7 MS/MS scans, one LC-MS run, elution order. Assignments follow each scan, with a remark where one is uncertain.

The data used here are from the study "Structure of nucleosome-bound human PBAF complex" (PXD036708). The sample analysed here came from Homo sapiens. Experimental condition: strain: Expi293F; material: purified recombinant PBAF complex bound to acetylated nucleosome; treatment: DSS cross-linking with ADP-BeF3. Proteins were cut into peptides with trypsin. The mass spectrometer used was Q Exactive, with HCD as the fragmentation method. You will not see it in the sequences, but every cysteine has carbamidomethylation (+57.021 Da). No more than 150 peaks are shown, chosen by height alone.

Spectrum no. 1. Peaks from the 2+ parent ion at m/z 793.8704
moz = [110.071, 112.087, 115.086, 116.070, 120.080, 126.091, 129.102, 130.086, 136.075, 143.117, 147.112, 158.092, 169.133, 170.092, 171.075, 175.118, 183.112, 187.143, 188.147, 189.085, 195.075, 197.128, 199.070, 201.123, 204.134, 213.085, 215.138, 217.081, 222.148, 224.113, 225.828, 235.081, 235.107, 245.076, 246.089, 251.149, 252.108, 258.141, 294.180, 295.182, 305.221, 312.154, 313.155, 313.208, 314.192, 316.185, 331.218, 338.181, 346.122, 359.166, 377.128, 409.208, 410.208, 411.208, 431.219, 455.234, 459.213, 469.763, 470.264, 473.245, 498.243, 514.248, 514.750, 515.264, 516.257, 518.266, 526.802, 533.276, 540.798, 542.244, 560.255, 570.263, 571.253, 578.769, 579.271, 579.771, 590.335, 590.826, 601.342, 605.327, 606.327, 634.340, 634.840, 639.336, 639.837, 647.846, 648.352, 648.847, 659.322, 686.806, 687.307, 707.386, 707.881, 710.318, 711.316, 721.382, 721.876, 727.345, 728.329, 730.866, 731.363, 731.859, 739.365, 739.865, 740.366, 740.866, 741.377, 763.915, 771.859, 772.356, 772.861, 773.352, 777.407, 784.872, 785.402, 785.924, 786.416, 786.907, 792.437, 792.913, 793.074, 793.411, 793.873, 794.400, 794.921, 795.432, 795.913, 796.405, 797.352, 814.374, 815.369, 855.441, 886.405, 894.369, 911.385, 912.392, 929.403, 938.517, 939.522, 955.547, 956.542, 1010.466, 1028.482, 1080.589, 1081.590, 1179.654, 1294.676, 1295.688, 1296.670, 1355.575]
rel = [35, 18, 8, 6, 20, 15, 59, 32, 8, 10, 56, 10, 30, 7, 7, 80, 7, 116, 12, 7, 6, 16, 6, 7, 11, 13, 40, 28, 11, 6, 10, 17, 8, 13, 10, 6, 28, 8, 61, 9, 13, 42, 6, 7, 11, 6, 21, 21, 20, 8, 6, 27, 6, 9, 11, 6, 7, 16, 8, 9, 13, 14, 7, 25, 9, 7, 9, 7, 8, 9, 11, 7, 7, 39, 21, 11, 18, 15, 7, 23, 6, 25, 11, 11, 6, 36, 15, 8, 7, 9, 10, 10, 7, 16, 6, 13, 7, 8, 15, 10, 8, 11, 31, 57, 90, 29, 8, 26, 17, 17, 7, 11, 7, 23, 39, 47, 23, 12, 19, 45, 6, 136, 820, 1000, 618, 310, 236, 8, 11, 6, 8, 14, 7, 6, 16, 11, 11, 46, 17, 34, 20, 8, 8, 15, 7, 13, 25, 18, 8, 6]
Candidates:
1. TLTDEVNSPDSD[Dehydrated]RR [0.80]
2. TLTDEVNSPDS[Dehydrated]DRR [0.10]
Peak labels, taking the likeliest candidate: 175.118 = y1, 331.218 = y2, 515.264 = y4, 727.345 = y6, 814.374 = y7, 514.248 = y9++, 578.769 = y10++, 686.806 = y12++, 215.138 = b2, 316.185 = b3, 560.255 = b5, 659.322 = b6, 158.092 = y1-NH3, 313.208 = y2-H2O, 314.192 = y2-NH3, 411.208 = y3-NH3, 498.243 = y4-NH3, 710.318 = y6-NH3, 797.352 = y7-NH3, 911.385 = y8-NH3, 1010.466 = y9-NH3, 1355.575 = y12-NH3, 197.128 = b2-H2O, 542.244 = b5-H2O, 187.143 = a2, 784.872 = precursor-H2O++, 793.873 = precursor++, 346.122 = internal TDE, 112.087 = imm. R-NH3, 188.147 = a2 M+1, 514.750 = y9++ M+1, 579.271 = y10++ M+1, 579.771 = y10++ M+2, 687.307 = y12++ M+1, 711.316 = y6-NH3 M+1, 912.392 = y8-NH3 M+1

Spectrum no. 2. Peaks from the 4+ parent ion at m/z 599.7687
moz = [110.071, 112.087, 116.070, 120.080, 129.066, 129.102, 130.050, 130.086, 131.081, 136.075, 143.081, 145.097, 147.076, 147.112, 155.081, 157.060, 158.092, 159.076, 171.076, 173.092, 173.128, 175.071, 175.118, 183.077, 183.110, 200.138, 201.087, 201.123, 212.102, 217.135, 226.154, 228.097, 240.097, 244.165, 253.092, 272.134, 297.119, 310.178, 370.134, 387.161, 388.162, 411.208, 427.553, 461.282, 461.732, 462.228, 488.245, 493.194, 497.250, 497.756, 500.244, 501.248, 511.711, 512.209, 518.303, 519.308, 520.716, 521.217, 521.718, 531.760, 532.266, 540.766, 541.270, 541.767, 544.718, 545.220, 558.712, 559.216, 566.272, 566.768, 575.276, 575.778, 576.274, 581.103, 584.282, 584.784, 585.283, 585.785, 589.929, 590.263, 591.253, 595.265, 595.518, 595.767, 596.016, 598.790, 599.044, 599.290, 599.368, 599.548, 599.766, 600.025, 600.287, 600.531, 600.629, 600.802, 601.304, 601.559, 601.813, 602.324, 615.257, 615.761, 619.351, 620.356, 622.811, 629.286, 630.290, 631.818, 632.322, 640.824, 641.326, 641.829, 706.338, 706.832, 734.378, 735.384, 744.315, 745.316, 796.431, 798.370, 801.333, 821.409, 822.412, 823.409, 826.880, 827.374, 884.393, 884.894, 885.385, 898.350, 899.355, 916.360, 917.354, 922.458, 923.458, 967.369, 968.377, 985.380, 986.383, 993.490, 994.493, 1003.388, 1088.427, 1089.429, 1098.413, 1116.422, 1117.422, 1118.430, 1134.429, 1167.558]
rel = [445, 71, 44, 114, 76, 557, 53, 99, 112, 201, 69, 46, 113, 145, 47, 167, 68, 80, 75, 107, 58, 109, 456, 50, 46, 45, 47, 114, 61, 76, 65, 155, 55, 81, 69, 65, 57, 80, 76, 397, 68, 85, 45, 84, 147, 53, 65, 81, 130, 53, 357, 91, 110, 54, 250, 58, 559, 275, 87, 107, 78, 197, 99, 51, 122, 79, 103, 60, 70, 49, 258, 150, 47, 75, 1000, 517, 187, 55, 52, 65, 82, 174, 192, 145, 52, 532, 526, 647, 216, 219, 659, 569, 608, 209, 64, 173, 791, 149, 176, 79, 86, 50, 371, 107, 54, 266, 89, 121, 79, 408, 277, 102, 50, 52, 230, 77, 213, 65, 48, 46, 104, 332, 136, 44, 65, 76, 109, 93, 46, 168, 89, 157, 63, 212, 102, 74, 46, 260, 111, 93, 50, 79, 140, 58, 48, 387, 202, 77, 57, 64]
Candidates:
1. RDDIEDGD[Dehydrated]SMISSATSDTGSAKR [0.45]
2. RDDIEDGDS[Dehydrated]MISSATSDTGSAKR [0.45]
Peak labels, taking the likeliest candidate: 175.118 = y1, 461.282 = y4, 518.303 = y5, 619.351 = y6, 310.178 = y6++, 734.378 = y7, 821.409 = y8, 411.208 = y8++, 922.458 = y9, 461.732 = y9++, 993.490 = y10, 497.250 = y10++, 540.766 = y11++, 1167.558 = y12, 584.282 = y12++, 640.824 = y13++, 427.553 = y13+++, 706.338 = y14++, 798.370 = y16++, 826.880 = y17++, 884.393 = y18++, 589.929 = y18+++, 272.134 = b2, 387.161 = b3, 500.244 = b4, 629.286 = b5, 744.315 = b6, 801.333 = b7, 898.350 = b8, 985.380 = b9, 493.194 = b9++, 1116.422 = b10, 558.712 = b10++, 615.257 = b11++, 158.092 = y1-NH3, 602.324 = y6-NH3, 488.245 = y10-H2O++, 531.760 = y11-H2O++, 575.276 = y12-H2O++, 631.818 = y13-H2O++, 370.134 = b3-NH3, 967.369 = b9-H2O, 1098.413 = b10-H2O, 1003.388 = b20-NH3++, 1088.427 = a10, 595.265 = precursor-H2O++++, 595.518 = precursor-NH3++++, 599.766 = precursor++++, 131.081 = internal SA-CO, 145.097 = internal AT-CO, 147.076 = internal SS-CO, 155.081 = internal AT-H2O, 157.060 = internal SS-H2O, 159.076 = internal SA, 173.092 = internal AT, 173.128 = internal IS-CO, 175.071 = internal SS, 200.138 = internal AK, 201.123 = internal IS, 112.087 = imm. R-NH3, 388.162 = b3 M+1, 497.756 = y10++ M+1, 501.248 = b4 M+1, 519.308 = y5 M+1, 532.266 = y11-H2O++ M+1, 541.270 = y11++ M+1, 541.767 = y11++ M+2, 559.216 = b10++ M+1, 575.778 = y12-H2O++ M+1, 576.274 = y12-H2O++ M+2, 584.784 = y12++ M+1, 585.283 = y12++ M+2, 585.785 = y12++ M+3, 590.263 = y18+++ M+1, 595.767 = precursor-NH3++++ M+1, 596.016 = precursor-NH3++++ M+2, 615.761 = b11++ M+1, 620.356 = y6 M+1, 630.290 = b5 M+1, 632.322 = y13-H2O++ M+1, 641.326 = y13++ M+1, 641.829 = y13++ M+2, 735.384 = y7 M+1, 745.316 = b6 M+1, 822.412 = y8 M+1, 823.409 = y8 M+2, 827.374 = y17++ M+1, 884.894 = y18++ M+1, 899.355 = b8 M+1, 923.458 = y9 M+1, 968.377 = b9-H2O M+1, 986.383 = b9 M+1, 994.493 = y10 M+1, 1089.429 = a10 M+1, 1117.422 = b10 M+1, 1118.430 = b10 M+2

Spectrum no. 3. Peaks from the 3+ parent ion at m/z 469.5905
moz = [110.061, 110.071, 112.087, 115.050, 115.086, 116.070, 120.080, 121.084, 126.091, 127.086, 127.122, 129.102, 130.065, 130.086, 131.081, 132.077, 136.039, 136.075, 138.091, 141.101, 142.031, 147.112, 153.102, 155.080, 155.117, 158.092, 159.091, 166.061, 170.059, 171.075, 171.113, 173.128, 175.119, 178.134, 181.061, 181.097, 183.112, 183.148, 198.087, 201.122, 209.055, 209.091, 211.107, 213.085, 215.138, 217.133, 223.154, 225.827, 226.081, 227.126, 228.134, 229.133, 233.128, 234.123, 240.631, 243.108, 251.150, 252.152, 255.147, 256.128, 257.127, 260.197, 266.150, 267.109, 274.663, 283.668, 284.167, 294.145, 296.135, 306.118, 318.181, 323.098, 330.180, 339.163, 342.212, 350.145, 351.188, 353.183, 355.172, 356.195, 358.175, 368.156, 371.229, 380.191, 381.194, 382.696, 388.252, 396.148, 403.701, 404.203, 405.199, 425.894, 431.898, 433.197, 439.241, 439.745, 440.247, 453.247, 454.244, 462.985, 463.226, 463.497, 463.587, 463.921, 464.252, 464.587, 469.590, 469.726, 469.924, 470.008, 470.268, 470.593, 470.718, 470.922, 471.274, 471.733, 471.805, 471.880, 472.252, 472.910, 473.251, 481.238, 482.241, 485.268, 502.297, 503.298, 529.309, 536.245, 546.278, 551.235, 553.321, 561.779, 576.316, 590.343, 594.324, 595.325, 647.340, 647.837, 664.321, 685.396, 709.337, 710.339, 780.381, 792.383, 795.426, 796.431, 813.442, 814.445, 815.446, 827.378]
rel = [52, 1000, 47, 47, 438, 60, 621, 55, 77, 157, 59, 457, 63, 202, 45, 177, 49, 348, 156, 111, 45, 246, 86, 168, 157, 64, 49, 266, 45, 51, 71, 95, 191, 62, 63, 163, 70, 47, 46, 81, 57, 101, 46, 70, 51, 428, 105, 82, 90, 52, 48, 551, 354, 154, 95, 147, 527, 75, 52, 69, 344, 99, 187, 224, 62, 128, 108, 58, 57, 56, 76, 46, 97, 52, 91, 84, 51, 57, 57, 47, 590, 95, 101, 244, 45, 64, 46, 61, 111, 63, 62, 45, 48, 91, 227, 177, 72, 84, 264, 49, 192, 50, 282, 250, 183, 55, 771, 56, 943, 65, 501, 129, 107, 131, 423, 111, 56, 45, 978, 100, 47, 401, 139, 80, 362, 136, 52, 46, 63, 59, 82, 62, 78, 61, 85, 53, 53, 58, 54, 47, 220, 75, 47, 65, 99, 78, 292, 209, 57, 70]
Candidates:
1. IHETIE[Dehydrated]SINQLK [0.45]
2. IHETIES[Dehydrated]INQLK [0.40]
Peak labels, taking the likeliest candidate: 147.112 = y1, 260.197 = y2, 388.252 = y3, 502.297 = y4, 813.442 = y7, 647.340 = y11++, 431.898 = y11+++, 251.150 = b2, 380.191 = b3, 481.238 = b4, 594.324 = b5, 353.183 = b6++, 792.383 = b7, 129.102 = y1-H2O, 130.086 = y1-NH3, 371.229 = y3-NH3, 485.268 = y4-NH3, 795.426 = y7-H2O, 463.226 = b4-H2O, 576.316 = b5-H2O, 223.154 = a2, 453.247 = a4, 463.587 = precursor-H2O+++, 469.590 = precursor+++, 350.145 = internal HET-H2O, 368.156 = internal HET, 110.071 = imm. H, 252.152 = b2 M+1, 381.194 = b3 M+1, 463.921 = precursor-H2O+++ M+1, 464.252 = precursor-H2O+++ M+2, 464.587 = precursor-H2O+++ M+3, 469.924 = precursor+++ M+1, 482.241 = b4 M+1, 503.298 = y4 M+1, 595.325 = b5 M+1, 647.837 = y11++ M+1, 796.431 = y7-H2O M+1, 814.445 = y7 M+1, 815.446 = y7 M+2

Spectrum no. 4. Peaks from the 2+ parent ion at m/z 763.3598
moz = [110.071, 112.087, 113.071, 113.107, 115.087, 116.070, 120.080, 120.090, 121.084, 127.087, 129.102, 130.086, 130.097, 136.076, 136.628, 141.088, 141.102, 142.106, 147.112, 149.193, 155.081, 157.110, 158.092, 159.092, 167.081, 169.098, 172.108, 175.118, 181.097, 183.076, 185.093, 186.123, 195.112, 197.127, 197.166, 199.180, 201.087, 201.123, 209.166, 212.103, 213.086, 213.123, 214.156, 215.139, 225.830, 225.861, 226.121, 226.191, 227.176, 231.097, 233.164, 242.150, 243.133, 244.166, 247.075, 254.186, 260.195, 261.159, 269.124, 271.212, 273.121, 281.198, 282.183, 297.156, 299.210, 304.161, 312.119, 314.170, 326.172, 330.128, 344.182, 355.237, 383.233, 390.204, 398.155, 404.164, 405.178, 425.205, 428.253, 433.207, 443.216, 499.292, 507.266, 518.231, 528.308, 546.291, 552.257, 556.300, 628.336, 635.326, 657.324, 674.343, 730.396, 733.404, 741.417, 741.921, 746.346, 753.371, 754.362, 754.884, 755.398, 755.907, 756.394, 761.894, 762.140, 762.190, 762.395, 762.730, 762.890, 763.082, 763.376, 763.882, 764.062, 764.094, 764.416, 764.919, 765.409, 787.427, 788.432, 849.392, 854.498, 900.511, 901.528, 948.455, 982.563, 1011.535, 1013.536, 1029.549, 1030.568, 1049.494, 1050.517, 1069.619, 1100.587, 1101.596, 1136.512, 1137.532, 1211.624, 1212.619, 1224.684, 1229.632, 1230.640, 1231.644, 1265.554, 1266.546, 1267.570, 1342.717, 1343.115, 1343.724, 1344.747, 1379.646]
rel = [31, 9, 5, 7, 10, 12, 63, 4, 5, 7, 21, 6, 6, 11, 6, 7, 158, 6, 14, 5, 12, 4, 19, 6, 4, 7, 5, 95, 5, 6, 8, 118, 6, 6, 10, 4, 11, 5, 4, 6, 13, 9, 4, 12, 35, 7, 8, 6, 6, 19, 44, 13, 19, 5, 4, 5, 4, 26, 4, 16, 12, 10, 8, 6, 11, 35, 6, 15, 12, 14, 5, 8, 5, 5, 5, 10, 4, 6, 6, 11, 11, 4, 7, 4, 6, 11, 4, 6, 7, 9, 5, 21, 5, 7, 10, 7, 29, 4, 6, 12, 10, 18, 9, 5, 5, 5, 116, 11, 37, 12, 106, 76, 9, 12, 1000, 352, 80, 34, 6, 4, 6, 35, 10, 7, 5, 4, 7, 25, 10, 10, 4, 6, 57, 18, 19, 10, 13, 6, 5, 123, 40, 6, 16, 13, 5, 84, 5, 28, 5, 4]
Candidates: no confident match

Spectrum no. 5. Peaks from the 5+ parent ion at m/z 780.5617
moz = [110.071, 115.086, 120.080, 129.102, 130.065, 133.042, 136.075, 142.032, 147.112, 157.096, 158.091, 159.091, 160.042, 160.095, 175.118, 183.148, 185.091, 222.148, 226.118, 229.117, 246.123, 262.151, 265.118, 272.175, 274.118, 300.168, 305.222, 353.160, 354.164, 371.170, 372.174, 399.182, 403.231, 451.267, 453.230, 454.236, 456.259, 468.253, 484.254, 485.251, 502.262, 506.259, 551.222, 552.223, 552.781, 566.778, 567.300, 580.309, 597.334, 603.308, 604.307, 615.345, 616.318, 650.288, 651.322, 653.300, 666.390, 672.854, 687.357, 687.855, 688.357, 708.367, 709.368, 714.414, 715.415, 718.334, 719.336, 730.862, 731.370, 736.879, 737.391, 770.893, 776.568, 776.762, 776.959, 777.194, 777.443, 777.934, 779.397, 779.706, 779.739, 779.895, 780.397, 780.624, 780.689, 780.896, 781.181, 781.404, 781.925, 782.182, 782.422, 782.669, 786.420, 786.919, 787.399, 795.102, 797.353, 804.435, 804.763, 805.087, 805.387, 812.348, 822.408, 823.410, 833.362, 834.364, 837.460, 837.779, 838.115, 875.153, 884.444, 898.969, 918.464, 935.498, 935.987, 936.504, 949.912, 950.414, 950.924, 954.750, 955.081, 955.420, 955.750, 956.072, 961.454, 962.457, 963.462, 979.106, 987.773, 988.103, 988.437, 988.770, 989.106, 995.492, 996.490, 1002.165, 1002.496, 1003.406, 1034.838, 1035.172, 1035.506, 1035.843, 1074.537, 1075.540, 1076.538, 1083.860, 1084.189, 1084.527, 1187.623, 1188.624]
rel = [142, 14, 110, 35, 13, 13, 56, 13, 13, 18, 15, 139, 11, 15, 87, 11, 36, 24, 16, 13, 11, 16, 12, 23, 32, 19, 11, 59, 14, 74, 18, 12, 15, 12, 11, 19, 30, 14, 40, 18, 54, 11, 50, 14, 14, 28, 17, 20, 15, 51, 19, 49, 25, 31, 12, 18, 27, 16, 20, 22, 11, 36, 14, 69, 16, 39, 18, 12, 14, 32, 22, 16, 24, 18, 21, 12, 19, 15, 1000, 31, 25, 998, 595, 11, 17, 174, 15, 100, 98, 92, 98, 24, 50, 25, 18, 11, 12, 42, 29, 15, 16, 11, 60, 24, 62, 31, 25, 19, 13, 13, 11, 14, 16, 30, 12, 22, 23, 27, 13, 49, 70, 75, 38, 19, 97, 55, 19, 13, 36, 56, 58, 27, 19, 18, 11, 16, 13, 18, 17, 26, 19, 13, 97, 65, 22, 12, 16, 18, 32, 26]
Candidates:
1. ICNHPYMFQHIEESFAEHLGYSNGVINGAELYR as its M+3 isotope [0.55]
2. ICNHPYMFQHIEESFAEHLGYSN[Deamidated]GVINGAELYR as its M+2 isotope [0.20]
3. ICN[Deamidated]HPYMFQHIEESFAEHLGYSNGVINGAELYR as its M+2 isotope [0.10]
4. other [0.15]
Peak labels, taking the likeliest candidate: 175.118 = y1, 451.267 = y3, 580.309 = y4, 708.367 = y6, 822.408 = y7, 935.498 = y8, 468.253 = y8++, 603.308 = y11++, 274.118 = b2, 954.750 = b24+++, 987.773 = b25+++, 158.091 = y1-NH3, 805.387 = y7-NH3, 918.464 = y8-NH3, 1187.623 = y11-H2O, 246.123 = a2, 776.568 = precursor-NH3^5, 354.164 = internal IEE-H2O, 372.174 = internal IEE, 110.071 = imm. H, 120.080 = imm. F, 133.042 = imm. C(cam), 136.075 = imm. Y, 709.368 = y6 M+1, 776.762 = precursor-NH3^5 M+1, 776.959 = precursor-NH3^5 M+2, 823.410 = y7 M+1, 936.504 = y8 M+1, 955.081 = b24+++ M+1, 955.420 = b24+++ M+2, 955.750 = b24+++ M+3, 988.103 = b25+++ M+1, 988.437 = b25+++ M+2, 988.770 = b25+++ M+3, 1188.624 = y11-H2O M+1

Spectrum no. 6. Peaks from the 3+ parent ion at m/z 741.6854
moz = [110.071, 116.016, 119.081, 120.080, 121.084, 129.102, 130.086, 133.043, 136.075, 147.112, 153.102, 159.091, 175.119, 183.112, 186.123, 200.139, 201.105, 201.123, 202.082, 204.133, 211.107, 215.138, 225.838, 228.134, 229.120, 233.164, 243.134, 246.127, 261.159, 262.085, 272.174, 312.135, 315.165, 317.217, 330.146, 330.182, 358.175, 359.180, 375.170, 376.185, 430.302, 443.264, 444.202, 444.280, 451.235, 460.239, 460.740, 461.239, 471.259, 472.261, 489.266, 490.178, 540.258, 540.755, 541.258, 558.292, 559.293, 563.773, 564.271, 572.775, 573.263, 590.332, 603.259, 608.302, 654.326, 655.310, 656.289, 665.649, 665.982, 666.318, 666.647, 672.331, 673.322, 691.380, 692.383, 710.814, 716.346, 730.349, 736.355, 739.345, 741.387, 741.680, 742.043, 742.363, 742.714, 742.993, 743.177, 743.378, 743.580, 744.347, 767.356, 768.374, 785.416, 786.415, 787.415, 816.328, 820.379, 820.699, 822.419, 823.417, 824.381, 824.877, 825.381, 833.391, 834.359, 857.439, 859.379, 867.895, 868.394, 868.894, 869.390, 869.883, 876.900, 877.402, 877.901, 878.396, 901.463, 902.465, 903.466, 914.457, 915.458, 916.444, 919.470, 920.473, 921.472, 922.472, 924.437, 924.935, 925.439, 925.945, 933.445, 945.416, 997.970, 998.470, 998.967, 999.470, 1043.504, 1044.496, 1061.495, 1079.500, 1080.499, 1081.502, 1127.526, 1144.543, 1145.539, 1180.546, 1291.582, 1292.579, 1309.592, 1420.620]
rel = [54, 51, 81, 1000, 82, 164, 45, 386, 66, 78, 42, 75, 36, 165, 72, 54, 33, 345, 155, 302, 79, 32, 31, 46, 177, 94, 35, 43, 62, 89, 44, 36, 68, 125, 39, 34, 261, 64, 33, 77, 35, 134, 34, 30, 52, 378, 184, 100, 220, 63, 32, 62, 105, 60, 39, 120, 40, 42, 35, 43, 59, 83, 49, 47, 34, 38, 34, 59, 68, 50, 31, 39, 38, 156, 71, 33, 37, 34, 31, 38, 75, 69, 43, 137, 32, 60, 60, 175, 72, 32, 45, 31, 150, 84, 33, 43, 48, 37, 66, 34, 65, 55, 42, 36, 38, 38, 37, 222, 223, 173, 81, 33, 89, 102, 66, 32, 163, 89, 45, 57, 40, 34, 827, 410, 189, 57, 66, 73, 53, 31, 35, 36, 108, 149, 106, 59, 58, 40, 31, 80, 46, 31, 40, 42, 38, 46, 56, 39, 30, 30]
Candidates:
1. EVFLSNLEE[Dehydrated]TCPMTCILGK [0.50]
2. EVFLSNLE[Dehydrated]ETCPMTCILGK [0.30]
3. other [0.20]
Peak labels, taking the likeliest candidate: 147.112 = y1, 204.133 = y2, 317.217 = y3, 430.302 = y4, 590.332 = y5, 691.380 = y6, 822.419 = y7, 919.470 = y8, 460.239 = y8++, 1079.500 = y9, 540.258 = y9++, 1180.546 = y10, 1291.582 = y11, 1420.620 = y12, 710.814 = y12++, 767.356 = y13++, 824.381 = y14++, 867.895 = y15++, 924.437 = y16++, 997.970 = y17++, 665.649 = y17+++, 229.120 = b2, 376.185 = b3, 489.266 = b4, 1043.504 = b9, 1144.543 = b10, 129.102 = y1-H2O, 130.086 = y1-NH3, 186.123 = y2-H2O, 901.463 = y8-H2O, 451.235 = y8-H2O++, 1061.495 = y9-H2O, 859.379 = y15-NH3++, 211.107 = b2-H2O, 358.175 = b3-H2O, 471.259 = b4-H2O, 558.292 = b5-H2O, 672.331 = b6-H2O, 673.322 = b6-NH3, 785.416 = b7-H2O, 914.457 = b8-H2O, 1127.526 = b10-NH3, 201.123 = a2, 200.139 = internal NL-CO, 202.082 = internal SN, 215.138 = internal LE-CO, 228.134 = internal NL, 233.164 = internal FL-CO, 243.134 = internal LE, 261.159 = internal FL, 262.085 = internal TC, 312.135 = internal PMT-H2O, 315.165 = internal LSN, 330.146 = internal PMT, 375.170 = internal TCI, 490.178 = internal TCPM, 603.259 = internal PMTCI, 716.346 = internal PMTCIL, 120.080 = imm. F, 133.043 = imm. C(cam), 121.084 = imm. F M+1, 359.180 = b3-H2O M+1, 460.740 = y8++ M+1, 461.239 = y8++ M+2, 472.261 = b4-H2O M+1, 540.755 = y9++ M+1, 541.258 = y9++ M+2, 559.293 = b5-H2O M+1, 665.982 = y17+++ M+1, 666.318 = y17+++ M+2, 666.647 = y17+++ M+3, 692.383 = y6 M+1, 786.415 = b7-H2O M+1, 787.415 = b7-H2O M+2, 823.417 = y7 M+1, 824.877 = y14++ M+1, 825.381 = y14++ M+2, 868.394 = y15++ M+1, 868.894 = y15++ M+2, 869.390 = y15++ M+3, 902.465 = y8-H2O M+1, 903.466 = y8-H2O M+2, 915.458 = b8-H2O M+1, 920.473 = y8 M+1, 921.472 = y8 M+2, 922.472 = y8 M+3, 924.935 = y16++ M+1, 925.439 = y16++ M+2, 925.945 = y16++ M+3, 998.470 = y17++ M+1, 998.967 = y17++ M+2, 999.470 = y17++ M+3, 1080.499 = y9 M+1, 1081.502 = y9 M+2, 1145.539 = b10 M+1, 1292.579 = y11 M+1

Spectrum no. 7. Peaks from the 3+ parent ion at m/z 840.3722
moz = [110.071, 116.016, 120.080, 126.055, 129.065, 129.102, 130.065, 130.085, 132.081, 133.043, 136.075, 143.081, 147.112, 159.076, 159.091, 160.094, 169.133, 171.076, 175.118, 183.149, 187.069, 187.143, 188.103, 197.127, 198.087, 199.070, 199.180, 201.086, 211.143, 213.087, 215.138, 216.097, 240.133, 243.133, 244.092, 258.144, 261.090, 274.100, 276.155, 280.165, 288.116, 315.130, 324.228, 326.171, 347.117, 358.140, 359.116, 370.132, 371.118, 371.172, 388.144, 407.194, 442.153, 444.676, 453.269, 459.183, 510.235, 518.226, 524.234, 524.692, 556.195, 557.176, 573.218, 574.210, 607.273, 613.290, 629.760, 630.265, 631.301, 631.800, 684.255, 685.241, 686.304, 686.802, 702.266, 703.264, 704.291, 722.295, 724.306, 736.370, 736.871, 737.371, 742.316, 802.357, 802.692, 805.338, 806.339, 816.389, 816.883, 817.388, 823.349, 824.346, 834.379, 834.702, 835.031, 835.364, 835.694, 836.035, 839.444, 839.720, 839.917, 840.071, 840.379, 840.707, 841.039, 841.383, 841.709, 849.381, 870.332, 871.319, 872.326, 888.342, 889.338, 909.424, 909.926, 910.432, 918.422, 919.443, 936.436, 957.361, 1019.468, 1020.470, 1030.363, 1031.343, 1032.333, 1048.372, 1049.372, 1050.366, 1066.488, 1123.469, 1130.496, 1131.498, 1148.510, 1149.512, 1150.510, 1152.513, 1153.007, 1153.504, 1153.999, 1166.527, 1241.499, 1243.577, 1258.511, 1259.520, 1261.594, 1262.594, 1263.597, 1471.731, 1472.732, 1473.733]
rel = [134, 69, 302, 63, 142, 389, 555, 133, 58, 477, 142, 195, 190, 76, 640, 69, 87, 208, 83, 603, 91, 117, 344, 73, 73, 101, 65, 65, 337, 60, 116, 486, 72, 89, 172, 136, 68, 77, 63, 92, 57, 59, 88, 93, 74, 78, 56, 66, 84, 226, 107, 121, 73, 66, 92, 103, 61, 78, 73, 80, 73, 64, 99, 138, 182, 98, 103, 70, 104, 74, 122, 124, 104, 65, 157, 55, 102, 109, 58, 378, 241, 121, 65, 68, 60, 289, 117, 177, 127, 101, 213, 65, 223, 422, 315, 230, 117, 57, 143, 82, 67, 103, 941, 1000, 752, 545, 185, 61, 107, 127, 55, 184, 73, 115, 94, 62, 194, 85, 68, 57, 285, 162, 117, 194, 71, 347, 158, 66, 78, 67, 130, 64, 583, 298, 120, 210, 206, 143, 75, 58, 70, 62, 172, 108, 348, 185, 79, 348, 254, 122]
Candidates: no peptide assigned